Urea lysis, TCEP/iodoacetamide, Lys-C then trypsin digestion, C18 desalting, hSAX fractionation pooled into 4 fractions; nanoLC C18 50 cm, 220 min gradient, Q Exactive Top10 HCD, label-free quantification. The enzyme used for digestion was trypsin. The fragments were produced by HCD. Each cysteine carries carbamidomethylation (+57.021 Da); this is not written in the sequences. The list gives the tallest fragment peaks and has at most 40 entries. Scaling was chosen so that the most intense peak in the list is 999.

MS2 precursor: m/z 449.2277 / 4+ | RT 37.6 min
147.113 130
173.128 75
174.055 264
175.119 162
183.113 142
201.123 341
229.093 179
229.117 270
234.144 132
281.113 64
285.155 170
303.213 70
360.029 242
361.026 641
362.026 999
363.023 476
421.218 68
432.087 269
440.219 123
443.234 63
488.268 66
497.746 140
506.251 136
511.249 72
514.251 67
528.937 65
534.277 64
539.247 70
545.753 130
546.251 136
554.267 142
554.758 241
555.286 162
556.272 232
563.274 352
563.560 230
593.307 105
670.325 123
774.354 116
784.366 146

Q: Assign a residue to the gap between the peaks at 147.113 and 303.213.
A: Difference 156.100, in line with arginine (R) (residue mass 156.101).

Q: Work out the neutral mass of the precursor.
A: Neutral mass: 1792.882 Da; formula: (m/z − 1.00728) × 4.

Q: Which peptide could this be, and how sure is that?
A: VEVNNLNNLNN[+0.9840]HDRK
Reliability: 0.90
Other contenders: VEVNNLNNLN[+0.9840]NHDRK [0.05]
The peaks do not settle the modification site.

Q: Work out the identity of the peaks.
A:
- y1, 147.113
- y2, 303.213
- y5, 670.325
- y6, 784.366
- y8^2, 506.251
- y9^2, 563.274
- b2, 229.117
- b5, 556.272
- y7-H2O^2, 440.219
- y9-H2O^2, 554.267
- y9-NH3^2, 554.758
- b5-NH3, 539.247
- a2, 201.123

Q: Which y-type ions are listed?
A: y1, y2, y5, y6, y8 and y9.

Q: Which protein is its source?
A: Eukaryotic translation initiation factor 4E-binding protein 2 (EIF4EBP2, Q13542), residues 93 to 107.